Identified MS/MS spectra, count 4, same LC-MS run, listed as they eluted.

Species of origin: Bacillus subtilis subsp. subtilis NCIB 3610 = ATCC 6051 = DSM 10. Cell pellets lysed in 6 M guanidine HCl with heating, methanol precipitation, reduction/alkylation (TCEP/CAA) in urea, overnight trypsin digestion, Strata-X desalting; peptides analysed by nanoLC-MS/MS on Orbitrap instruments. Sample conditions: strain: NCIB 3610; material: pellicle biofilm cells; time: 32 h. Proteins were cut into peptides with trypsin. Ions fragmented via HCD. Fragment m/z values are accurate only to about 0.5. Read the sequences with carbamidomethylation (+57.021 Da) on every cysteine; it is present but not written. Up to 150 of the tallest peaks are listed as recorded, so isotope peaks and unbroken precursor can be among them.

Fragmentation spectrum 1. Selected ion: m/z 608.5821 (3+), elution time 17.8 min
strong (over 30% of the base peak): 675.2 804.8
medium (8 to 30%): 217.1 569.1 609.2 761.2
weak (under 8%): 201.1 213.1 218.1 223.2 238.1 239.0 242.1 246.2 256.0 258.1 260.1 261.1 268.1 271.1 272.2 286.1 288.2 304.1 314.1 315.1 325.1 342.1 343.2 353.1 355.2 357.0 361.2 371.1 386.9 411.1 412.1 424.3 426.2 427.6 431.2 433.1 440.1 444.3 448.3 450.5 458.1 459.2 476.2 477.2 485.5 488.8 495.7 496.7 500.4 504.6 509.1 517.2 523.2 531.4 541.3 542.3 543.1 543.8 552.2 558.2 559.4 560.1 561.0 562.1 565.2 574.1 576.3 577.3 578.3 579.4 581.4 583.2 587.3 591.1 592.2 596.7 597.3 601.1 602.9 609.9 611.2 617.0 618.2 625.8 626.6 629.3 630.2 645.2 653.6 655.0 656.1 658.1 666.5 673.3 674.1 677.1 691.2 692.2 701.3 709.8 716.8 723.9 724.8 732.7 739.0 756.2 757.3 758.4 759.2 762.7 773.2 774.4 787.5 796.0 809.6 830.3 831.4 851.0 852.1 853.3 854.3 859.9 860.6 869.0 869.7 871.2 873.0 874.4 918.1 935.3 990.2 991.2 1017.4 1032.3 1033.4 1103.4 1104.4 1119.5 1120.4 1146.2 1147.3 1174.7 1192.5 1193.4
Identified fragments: 576.3 (y4); 504.6 (y7^2 +CRD); 569.1 (y8^2 +E); 626.6 (y9^2 +D); 675.2 (y10^2 +P); 450.5 (y10^3); 732.7 (y11^2 +D); 761.2 (y12^2 +G); 804.8 (y13^2 +S); 217.1 (b2 +SE); 577.3 (y4 13C)
Peptide call: SESGDPDECRDQCLR (confidence 0.99)
Modifications: only the fixed ones
From protein: L-Lysine--8-amino-7-oxononanoate transaminase (bioK, P53555)
Taxon: Bacillus subtilis
Measured neutral mass: 1822.724 Da
Order taken from the database: S1-E2, C9-D11, Q12-R15

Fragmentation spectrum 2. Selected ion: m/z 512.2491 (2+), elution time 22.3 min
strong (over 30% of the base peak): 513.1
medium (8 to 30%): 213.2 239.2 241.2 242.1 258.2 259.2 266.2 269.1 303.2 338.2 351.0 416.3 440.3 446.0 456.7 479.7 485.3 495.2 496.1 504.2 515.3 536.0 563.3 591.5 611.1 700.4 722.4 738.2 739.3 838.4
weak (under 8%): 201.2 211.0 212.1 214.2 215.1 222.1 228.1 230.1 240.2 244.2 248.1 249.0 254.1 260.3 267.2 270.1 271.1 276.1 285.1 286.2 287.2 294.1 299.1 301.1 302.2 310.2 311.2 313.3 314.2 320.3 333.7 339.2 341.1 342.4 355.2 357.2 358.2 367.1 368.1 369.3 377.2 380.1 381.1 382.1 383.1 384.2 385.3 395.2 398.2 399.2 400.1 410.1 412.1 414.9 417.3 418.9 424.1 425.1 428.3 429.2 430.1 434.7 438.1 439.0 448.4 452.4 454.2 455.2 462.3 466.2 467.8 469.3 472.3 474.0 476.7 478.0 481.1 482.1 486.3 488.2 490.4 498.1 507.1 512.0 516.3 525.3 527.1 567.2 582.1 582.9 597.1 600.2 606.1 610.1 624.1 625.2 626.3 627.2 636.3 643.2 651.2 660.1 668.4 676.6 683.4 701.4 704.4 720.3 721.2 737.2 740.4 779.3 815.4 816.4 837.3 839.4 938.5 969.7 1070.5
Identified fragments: 310.2 (y2 +YK); 381.1 (y3 +A); 495.2 (y4 +N); 738.2 (y6 +QD); 837.3 (y7 +V); 286.2 (b2 +WV); 643.2 (b5 +QDN); 258.2 (a2)
Peptide call: WVQDNAYK (confidence 0.90)
Modifications: none
From protein: Putative carboxypeptidase YodJ (yodJ, O34866)
Taxon: Bacillus subtilis
Measured neutral mass: 1022.484 Da
Order taken from the database: Q3-D4, Y7-K8

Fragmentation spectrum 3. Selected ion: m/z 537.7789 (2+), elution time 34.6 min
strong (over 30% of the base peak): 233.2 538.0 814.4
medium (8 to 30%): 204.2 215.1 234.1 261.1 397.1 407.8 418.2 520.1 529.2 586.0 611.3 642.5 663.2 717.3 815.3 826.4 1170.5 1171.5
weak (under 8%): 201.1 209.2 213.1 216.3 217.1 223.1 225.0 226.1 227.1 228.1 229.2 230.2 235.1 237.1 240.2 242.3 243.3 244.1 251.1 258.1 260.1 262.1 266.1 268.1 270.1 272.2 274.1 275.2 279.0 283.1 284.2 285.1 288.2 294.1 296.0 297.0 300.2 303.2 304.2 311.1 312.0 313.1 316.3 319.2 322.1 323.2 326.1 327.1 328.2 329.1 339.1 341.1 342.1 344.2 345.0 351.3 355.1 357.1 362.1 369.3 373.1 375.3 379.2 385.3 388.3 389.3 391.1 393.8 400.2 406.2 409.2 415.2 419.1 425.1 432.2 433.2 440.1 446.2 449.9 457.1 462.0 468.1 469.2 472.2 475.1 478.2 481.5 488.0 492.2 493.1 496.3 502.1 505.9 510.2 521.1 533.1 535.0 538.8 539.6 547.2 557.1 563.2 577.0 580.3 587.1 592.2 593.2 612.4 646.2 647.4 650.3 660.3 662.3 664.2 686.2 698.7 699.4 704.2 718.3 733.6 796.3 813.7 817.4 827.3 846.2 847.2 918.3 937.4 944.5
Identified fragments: 204.2 (y2 +GK); 319.2 (y3 +D); 418.2 (y4 +V); 547.2 (y5 +E); 660.3 (y6 +L); 717.3 (y7 +G); 814.4 (y8 +P); 407.8 (y8^2); 261.1 (b2 +M(ox)L); 415.2 (b4 +PG); 400.2 (y4-H2O); 699.4 (y7-H2O); 397.1 (b4-H2O); 510.2 (b5-H2O); 233.2 (a2); 419.1 (y4 13C); 718.3 (y7 13C); 815.3 (y8 13C)
Peptide call: M(ox)LPGLEVDGK (confidence 0.99)
Modifications: oxidation on M1
From protein: Dihydrolipoyl dehydrogenase (bfmBC, P54533)
Taxon: Bacillus subtilis
Measured neutral mass: 1073.543 Da
Order taken from the database: M1-L2, G9-K10

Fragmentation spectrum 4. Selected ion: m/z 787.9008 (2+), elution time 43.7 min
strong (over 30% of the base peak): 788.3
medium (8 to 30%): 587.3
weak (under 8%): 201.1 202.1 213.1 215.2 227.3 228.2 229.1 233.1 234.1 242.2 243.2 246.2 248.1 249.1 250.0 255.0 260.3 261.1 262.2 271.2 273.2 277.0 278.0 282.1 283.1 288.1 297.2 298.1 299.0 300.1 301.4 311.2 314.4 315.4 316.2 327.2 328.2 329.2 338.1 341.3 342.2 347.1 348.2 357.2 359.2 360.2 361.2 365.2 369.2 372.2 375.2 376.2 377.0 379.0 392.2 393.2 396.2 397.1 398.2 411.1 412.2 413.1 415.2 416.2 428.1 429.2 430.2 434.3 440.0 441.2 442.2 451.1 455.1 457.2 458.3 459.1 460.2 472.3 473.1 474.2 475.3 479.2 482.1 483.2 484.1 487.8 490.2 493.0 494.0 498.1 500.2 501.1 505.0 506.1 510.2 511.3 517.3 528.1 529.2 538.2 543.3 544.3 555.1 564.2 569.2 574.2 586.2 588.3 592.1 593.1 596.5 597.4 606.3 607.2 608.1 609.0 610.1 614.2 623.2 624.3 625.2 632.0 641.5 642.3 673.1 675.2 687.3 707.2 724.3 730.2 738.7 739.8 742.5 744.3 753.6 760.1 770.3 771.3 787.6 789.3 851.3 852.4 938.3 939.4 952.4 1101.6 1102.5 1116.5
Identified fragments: 246.2 (y2 +VK); 347.1 (y3 +T); 460.2 (y4 +I); 851.3 (y7 +PMY); 1101.6 (y9 +YS); 360.2 (b3 +VPY); 474.2 (b4 +N); 724.3 (b6 +YS); 952.4 (b8 +PM); 229.1 (y2-NH3); 329.2 (y3-H2O); 342.2 (b3-H2O); 457.2 (b4-NH3); 361.2 (b3 13C)
Peptide call: VPYNYSPMYITVK (confidence 0.90)
Modifications: none
From protein: L-cystine-binding protein TcyJ (tcyJ, O34406)
Taxon: Bacillus subtilis
Measured neutral mass: 1573.787 Da
Order taken from the database: V1-Y3, Y5-S6, P7-M8, V12-K13